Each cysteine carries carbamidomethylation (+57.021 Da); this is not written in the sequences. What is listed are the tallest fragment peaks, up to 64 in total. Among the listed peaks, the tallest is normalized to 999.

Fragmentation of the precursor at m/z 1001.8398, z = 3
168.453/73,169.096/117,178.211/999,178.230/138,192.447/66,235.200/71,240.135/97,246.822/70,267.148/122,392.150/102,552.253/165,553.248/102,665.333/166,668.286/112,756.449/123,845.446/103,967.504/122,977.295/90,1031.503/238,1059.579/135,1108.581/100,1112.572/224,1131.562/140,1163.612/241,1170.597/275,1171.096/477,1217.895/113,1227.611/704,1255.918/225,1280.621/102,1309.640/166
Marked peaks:
267.148	a(2)
552.253	b(4)
665.333	b(5)
1031.503	y(10)
1112.572	y(11)-H2O
1163.612	y(12)-CH4SO
1227.611	y(12)
1309.640	y(13)-NH3
Peptide: FFQELPGSDPVFK(gg)AVPVPNM(ox)TPSGVGR
Posterior probability: 0.60
Measured neutral mass: 3002.498 Da

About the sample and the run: Source species: Homo sapiens. The peptides result from digestion with trypsin. Instrument: Orbitrap Fusion Lumos; fragmentation: HCD.